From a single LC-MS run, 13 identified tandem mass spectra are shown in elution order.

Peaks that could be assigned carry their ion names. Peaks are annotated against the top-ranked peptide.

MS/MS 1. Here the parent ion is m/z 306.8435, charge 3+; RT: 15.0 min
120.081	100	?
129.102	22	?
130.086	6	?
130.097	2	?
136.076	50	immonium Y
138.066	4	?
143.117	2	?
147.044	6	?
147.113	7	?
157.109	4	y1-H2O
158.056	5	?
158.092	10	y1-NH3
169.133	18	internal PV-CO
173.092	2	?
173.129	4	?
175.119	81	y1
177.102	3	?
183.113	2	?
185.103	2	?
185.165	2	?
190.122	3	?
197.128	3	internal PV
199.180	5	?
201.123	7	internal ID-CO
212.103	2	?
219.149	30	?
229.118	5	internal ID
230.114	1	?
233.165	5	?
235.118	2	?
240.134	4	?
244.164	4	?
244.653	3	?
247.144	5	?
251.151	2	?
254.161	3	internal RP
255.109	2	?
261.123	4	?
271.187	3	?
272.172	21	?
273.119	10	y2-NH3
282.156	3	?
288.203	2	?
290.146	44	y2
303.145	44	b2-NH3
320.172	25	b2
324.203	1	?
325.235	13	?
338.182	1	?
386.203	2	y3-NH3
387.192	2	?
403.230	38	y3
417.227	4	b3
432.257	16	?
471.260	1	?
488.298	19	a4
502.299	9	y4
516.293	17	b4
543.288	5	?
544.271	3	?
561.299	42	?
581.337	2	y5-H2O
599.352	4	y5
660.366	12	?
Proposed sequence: YRPVIDR 99%
Bond coverage: 5 of 6; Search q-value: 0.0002; Neutral mass: 917.509 Da

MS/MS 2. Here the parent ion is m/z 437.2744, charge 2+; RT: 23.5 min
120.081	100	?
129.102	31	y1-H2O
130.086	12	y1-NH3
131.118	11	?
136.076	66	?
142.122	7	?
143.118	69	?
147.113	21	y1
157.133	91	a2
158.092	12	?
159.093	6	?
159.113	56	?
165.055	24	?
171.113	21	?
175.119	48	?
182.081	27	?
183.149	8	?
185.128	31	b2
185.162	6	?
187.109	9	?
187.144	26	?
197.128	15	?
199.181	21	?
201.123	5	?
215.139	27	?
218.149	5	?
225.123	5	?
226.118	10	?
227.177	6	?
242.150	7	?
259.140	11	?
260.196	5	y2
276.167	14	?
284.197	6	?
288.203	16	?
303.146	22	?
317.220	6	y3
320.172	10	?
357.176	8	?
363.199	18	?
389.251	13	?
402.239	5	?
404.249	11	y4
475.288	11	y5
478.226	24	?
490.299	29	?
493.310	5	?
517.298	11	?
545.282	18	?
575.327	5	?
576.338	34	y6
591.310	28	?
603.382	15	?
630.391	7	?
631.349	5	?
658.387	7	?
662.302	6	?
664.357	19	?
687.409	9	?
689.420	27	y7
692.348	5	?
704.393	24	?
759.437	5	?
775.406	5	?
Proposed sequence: ALITASGLK 99%
Bond coverage: 7 of 8; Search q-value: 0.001; Neutral mass: 872.534 Da

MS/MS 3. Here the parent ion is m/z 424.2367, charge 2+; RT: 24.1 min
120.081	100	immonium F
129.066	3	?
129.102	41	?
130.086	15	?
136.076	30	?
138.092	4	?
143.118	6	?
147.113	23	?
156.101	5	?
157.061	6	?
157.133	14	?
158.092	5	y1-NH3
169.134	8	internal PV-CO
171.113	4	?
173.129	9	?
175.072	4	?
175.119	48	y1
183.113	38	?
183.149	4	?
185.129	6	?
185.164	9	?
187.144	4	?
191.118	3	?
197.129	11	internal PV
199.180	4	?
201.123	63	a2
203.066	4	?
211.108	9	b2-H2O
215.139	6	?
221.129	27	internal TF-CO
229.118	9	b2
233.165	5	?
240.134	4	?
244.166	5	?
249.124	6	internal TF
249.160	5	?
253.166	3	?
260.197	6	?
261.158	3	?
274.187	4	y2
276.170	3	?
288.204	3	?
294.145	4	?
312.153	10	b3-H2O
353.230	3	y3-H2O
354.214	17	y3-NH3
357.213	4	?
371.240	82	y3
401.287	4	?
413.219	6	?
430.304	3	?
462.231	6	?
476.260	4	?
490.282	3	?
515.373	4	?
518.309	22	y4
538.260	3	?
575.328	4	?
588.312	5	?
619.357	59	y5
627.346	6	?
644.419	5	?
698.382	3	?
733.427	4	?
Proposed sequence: EVTFPVR 98%
Bond coverage: 5 of 6; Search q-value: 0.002; Neutral mass: 846.459 Da

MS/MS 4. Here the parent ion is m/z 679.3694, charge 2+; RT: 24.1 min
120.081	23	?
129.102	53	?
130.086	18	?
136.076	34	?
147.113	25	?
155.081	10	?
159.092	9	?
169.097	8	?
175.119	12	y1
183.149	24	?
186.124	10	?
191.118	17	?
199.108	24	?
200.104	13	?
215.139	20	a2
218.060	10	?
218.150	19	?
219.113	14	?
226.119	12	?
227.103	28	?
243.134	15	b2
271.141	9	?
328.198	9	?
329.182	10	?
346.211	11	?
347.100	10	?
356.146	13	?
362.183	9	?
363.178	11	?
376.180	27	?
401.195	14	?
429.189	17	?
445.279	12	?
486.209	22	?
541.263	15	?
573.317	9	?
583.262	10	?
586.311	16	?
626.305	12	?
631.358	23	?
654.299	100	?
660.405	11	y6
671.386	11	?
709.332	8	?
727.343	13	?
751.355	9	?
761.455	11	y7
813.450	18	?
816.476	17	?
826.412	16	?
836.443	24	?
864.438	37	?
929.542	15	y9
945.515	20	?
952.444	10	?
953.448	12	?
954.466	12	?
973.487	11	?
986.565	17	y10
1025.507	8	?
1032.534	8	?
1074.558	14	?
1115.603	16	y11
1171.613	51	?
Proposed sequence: LEEGPATTAVLTR 90%
Bond coverage: 6 of 12; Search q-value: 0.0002; Neutral mass: 1356.724 Da

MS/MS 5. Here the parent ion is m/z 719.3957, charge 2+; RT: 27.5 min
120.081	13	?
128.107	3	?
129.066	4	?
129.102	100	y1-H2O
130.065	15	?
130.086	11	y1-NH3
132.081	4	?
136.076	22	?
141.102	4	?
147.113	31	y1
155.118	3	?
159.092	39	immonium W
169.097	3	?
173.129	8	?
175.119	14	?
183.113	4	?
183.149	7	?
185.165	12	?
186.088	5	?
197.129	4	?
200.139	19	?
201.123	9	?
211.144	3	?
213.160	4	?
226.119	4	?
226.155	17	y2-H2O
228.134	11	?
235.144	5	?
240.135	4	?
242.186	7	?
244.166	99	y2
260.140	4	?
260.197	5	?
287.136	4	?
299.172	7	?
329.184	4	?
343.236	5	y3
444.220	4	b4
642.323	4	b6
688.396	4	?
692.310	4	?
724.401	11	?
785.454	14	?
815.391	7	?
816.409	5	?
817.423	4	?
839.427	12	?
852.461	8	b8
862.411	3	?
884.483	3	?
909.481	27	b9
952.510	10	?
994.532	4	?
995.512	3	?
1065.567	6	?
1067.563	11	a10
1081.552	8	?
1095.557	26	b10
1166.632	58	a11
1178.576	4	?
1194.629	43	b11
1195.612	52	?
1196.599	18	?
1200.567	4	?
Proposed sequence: DTARPTPIGWVPK 99%
Bond coverage: 7 of 12; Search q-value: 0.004; Neutral mass: 1436.777 Da

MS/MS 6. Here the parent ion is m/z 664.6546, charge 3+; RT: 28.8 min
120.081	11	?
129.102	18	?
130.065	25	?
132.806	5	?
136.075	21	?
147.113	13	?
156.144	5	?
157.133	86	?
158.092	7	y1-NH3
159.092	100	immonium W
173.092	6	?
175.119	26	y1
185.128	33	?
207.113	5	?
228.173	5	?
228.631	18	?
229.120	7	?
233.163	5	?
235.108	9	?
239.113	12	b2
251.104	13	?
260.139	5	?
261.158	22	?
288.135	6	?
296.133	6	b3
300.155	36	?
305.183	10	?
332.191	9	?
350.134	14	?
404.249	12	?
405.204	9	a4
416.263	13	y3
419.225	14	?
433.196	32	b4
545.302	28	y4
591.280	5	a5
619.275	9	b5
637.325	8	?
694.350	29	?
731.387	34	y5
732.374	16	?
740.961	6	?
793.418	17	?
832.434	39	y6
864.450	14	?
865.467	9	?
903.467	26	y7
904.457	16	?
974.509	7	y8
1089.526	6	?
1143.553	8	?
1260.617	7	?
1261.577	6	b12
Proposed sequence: HTGHWLGDNAATWEQLR 99%
Bond coverage: 11 of 16; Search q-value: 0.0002; Neutral mass: 1990.942 Da

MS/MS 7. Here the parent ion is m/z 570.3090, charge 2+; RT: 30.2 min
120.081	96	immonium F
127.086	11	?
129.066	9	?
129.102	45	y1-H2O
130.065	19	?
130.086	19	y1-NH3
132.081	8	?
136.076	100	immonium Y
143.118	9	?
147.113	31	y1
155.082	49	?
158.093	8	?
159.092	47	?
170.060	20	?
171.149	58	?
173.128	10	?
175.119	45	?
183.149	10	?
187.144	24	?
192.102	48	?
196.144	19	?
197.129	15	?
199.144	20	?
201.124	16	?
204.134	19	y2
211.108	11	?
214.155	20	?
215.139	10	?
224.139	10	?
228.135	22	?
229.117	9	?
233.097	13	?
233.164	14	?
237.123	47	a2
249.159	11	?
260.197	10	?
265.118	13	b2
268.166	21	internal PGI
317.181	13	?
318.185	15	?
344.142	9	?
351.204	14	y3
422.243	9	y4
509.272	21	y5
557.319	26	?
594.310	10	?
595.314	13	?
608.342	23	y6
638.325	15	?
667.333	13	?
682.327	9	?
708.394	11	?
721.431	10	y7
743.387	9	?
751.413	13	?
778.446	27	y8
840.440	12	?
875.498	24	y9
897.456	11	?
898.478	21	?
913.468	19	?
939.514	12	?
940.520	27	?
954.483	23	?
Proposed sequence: YTPGIVSAFGK 99%
Bond coverage: 9 of 10; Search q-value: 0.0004; Neutral mass: 1138.603 Da
Further peaks fit a co-eluting peptide: WGGPGEPWVR, 2+, precursor 570.78. Ions: y1 175.119, y4 557.319, y6 743.387, y7 840.440, y8 897.456, y9 954.483

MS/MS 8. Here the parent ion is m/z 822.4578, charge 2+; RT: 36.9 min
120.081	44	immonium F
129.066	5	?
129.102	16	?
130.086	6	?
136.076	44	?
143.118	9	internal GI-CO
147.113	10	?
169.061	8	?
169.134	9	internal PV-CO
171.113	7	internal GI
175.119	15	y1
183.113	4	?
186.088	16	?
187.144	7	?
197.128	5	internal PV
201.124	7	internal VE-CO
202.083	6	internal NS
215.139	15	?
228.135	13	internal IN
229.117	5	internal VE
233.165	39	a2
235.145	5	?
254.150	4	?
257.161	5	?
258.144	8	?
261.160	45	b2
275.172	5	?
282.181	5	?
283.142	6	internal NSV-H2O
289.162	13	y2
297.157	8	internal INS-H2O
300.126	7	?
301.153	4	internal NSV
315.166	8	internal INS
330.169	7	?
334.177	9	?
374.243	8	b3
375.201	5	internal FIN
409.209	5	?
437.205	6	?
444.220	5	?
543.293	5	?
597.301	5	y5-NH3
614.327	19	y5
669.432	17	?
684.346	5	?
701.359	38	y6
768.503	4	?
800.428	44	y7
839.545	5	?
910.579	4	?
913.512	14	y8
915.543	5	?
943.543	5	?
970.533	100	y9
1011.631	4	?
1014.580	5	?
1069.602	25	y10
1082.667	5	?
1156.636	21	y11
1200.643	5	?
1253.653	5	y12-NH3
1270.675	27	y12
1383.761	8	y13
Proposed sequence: LFINSVGIVSPVENR 99%
Bond coverage: 11 of 14; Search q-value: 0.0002; Neutral mass: 1642.901 Da

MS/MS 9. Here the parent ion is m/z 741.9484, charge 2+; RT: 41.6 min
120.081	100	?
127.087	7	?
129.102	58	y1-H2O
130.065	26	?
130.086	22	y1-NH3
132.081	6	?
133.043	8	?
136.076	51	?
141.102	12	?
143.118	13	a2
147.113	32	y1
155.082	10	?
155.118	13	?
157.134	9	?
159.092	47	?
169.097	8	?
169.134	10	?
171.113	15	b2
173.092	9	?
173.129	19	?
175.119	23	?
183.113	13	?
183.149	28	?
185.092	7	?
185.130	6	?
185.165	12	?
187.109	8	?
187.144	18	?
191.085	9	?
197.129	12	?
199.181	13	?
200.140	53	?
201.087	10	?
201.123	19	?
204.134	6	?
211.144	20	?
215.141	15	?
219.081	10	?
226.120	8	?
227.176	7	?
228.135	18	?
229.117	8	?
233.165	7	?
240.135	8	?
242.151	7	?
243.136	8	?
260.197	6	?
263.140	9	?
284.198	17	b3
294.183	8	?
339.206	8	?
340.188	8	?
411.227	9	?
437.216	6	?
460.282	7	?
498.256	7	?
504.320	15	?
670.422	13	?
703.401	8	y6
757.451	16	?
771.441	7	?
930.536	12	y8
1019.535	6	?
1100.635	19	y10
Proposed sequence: LGLVGINLTLDQVK 90%
Bond coverage: 6 of 13; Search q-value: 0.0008; Neutral mass: 1481.882 Da

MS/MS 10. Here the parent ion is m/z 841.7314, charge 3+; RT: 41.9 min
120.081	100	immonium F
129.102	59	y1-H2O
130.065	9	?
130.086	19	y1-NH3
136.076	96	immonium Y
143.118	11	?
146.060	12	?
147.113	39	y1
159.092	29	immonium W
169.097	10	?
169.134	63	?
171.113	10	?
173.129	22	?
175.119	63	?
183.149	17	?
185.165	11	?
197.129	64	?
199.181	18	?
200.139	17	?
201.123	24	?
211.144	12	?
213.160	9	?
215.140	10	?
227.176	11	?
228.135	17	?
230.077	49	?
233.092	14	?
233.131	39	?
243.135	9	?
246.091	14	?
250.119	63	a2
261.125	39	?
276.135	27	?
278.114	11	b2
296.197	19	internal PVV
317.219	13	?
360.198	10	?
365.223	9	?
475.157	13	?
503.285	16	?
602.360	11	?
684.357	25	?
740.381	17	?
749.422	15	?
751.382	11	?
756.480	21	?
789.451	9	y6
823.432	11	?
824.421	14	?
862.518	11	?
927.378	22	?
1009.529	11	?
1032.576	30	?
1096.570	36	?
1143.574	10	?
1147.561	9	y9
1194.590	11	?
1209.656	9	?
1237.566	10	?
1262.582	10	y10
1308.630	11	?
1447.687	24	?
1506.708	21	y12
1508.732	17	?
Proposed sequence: NYPVVSIEDPFDQDDWAAWKK 90%
Bond coverage: 6 of 20; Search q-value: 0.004; Neutral mass: 2522.172 Da

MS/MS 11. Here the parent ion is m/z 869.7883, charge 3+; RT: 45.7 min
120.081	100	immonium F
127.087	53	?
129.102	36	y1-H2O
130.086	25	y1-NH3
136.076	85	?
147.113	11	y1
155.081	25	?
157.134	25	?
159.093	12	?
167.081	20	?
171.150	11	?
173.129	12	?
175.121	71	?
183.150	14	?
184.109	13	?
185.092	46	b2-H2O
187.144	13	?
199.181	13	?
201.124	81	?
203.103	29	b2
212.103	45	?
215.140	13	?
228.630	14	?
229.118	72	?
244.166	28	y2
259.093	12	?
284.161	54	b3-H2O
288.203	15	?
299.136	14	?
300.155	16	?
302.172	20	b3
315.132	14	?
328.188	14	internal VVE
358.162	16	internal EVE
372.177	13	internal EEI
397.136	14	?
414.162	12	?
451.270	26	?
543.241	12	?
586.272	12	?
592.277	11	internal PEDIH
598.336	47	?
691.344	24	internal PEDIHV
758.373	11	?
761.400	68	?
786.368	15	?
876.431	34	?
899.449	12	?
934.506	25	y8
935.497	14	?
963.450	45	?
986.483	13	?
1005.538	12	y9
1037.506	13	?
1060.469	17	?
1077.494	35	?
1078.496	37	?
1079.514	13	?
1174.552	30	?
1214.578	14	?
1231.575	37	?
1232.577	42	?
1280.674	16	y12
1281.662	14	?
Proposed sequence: TTVVEVEEIVDIGAFAPEDIHVPK 90%
Bond coverage: 7 of 23; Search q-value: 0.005; Neutral mass: 2606.343 Da
Further peaks fit a co-eluting peptide: VEAQDKDLSPLFSHISYSLLGPNSDYFYIR, 4+, precursor 869.44. Ions: y1 175.121, b2 229.118, y2 288.203, b3 300.155, y3 451.270, b5 543.241, y4 598.336, y5 761.400, b7 786.368, y6 876.431, b8 899.449, b9 986.483, y9 1174.552, y10 1231.575

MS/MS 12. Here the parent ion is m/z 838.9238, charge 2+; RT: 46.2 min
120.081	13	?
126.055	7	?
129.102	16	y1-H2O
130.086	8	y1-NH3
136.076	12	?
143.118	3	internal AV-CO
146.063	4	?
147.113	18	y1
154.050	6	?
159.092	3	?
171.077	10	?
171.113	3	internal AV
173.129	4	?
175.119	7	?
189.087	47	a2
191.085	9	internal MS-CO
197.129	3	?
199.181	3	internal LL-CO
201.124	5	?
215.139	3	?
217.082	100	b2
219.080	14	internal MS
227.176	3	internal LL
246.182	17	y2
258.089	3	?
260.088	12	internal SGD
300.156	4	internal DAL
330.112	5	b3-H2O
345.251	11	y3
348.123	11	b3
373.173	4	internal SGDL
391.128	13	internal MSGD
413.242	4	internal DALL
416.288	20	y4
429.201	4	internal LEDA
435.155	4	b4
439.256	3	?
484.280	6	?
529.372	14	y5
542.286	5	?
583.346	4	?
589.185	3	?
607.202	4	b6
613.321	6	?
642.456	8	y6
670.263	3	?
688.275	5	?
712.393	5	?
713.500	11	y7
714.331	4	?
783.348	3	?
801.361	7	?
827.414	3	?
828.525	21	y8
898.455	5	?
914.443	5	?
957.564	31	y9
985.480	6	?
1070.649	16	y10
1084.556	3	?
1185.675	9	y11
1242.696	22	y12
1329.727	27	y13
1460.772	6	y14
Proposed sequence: SEMSGDLEDALLAVVK 99%
Bond coverage: 14 of 15; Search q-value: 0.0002; Neutral mass: 1675.833 Da

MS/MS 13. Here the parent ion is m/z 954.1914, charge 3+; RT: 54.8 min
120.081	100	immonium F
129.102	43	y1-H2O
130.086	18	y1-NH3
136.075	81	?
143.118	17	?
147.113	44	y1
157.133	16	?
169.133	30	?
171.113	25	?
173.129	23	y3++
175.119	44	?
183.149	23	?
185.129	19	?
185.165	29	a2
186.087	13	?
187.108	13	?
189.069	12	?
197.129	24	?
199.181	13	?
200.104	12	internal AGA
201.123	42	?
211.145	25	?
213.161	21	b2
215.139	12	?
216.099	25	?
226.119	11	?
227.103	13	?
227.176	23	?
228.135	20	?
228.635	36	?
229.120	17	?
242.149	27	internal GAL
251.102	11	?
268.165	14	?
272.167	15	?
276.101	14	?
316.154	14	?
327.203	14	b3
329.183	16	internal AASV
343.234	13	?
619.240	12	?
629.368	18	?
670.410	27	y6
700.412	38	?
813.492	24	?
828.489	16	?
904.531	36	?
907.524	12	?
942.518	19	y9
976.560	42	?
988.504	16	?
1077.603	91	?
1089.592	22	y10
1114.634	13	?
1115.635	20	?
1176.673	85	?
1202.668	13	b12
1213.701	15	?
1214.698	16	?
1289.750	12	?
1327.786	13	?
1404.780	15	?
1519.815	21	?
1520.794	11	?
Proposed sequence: VINPFVTGVFGALAGAASVFGNTPLDVVK 90%
Bond coverage: 8 of 28; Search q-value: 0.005; Neutral mass: 2859.552 Da

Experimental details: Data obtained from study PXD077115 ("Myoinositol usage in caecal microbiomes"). The biological source of the sample is Gallus gallus. The study asks how gut bacteria of laying hens use myo-inositol, using anaerobic enrichment cultures from ileal and caecal digesta of three hens grown in minimal medium without myo-inositol, with unlabelled myo-inositol or with 13C-labelled myo-inositol. Cultures were sampled over a 36 h time course for metaproteomics with protein stable-isotope probing and 13C-NMR metabolomics. The sample: material: enrichment culture cell pellet from caecal digesta; treatment: 13C-labelled myo-inositol, 1 mM; dose: 1 mM; time: 8 hour incubation; medium: anaerobic minimal medium, 39 °C. Digestion of the proteins employed trypsin. Fragment spectra were generated by HCD and measured on Q Exactive HF.